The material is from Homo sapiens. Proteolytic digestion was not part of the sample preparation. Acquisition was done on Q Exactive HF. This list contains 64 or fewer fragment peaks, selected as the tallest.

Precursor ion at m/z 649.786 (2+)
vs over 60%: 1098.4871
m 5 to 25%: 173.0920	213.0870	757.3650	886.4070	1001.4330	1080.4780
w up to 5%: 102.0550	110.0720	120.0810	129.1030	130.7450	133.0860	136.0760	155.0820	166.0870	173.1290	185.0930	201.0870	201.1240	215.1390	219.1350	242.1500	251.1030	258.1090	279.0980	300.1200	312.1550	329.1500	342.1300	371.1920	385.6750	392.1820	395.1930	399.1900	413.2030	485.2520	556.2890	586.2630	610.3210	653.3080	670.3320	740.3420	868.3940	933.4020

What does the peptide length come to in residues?
A total of 11 residues.

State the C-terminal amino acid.
Phenylalanine, F.

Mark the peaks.
- 166.09: y1
- 329.15: y2
- 485.25: y3
- 556.29: y4
- 670.33: y5
- 757.37: y6
- 886.41: y7
- 1001.43: y8
- 1098.49: y9
- 201.09: b2
- 653.31: y5-NH3
- 740.34: y6-NH3
- 868.39: y7-H2O
- 1080.48: y9-H2O
- 173.09: a2
- 185.09: int(PD-CO)
- 213.09: int(PD)
- 342.13: int(EPD)
- 102.06: imm. E
- 120.08: imm. F
- 136.08: imm. Y

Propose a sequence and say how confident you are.
AEPDESNARYF
Probability: 0.99

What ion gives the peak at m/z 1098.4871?
It is y9 at m/z 1098.4871: the last 9 residues (PDESNARYF), charge 1+.